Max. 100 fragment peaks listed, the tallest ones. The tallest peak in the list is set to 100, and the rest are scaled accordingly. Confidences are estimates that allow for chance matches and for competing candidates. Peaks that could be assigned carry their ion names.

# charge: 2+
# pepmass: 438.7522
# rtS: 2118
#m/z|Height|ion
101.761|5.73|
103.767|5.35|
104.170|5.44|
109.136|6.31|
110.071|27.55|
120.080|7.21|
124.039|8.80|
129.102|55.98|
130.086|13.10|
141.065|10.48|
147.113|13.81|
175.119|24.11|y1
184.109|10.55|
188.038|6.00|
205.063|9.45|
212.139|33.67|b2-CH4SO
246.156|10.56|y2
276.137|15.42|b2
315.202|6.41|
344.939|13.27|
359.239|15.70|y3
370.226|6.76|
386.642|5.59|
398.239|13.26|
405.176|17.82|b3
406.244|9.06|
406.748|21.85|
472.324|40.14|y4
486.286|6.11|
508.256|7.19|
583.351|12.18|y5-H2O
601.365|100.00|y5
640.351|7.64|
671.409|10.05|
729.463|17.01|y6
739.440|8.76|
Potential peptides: {"M[Oxidation]KEIIAR": "highly likely", "M[Oxidation]KELLAR": "less likely"}
Mods: oxidation on M1 | Precursor mass error: -0.0 ppm | Intensity explained: 49% | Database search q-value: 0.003 | Neutral mass: 875.490 Da | Order taken from the database: none

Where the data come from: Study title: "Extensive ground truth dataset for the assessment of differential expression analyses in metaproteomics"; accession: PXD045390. Proteins were proteolysed with trypsin. MS instrument: Orbitrap Exploris 480 | fragmentation: HCD.